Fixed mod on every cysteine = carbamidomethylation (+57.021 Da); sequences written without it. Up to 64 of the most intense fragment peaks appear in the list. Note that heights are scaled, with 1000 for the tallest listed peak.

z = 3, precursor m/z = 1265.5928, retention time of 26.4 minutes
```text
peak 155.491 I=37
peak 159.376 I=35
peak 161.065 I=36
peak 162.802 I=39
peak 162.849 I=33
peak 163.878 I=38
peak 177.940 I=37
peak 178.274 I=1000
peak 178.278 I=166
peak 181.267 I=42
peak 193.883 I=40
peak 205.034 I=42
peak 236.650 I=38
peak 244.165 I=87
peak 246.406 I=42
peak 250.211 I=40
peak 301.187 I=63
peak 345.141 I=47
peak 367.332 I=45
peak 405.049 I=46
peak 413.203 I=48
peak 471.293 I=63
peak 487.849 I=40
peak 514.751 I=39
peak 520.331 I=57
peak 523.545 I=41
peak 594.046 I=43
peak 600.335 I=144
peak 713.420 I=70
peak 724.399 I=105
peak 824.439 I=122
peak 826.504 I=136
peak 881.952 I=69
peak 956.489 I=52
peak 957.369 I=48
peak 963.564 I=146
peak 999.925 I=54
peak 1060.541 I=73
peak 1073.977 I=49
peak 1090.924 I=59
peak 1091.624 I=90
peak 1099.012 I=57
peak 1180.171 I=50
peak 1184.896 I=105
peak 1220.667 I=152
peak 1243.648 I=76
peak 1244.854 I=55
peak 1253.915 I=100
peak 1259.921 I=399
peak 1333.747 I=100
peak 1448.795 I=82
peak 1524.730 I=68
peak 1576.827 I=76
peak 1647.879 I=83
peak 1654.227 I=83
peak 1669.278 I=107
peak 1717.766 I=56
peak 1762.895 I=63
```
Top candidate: QDTLSSDATRNENEDENLDAENIEQHLLEK[Acetyl]GPK (confidence 90%)
Modified residues: acetylation on K30
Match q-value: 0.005
Protein match: DNA replication licensing factor MCM7 (MCM7, P38132)
Location: 30-62
Neutral mass: 3793.757 Da
Assignments:
  1259.921 prec-NH3+++
  1220.667 y10
  963.564 y8
  600.335 y5
  826.504 y7
  824.439 y14++
  1669.278 y29++
  724.399 y12++
  1333.747 y11
  1091.624 y9
  244.165 y2
  1647.879 y14
  1654.227 b29-NH3++
  1576.827 y13
  713.420 y6
  881.952 y15++
  1524.730 y26++
  471.293 y4
  1762.895 y15
  301.187 y3
  345.141 b3

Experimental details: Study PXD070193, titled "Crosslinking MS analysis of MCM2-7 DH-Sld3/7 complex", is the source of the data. Organism: Saccharomyces cerevisiae. Crosslinking mass spectrometry was used to check the 3D organisation of the phosphorylated MCM2-7 double hexamer bound to Sld3-Sld7, especially the flexible Sld3/7 regions, in support of cryo-EM models. A single BS3-crosslinked preparation was digested and fractionated by size exclusion chromatography, and each fraction was analysed by LC-MS/MS, with some fractions injected twice. Experimental condition: run type: fraction series; material: purified MCM2-7 double hexamer-Sld3/Sld7 protein complex; treatment: BS3 crosslinking; dose: 5 mM BS3; extract: tryptic peptides, size exclusion enriched crosslinked peptides; fraction: SEC fraction 5. The digestion used trypsin. MS/MS acquired on Orbitrap Fusion Lumos.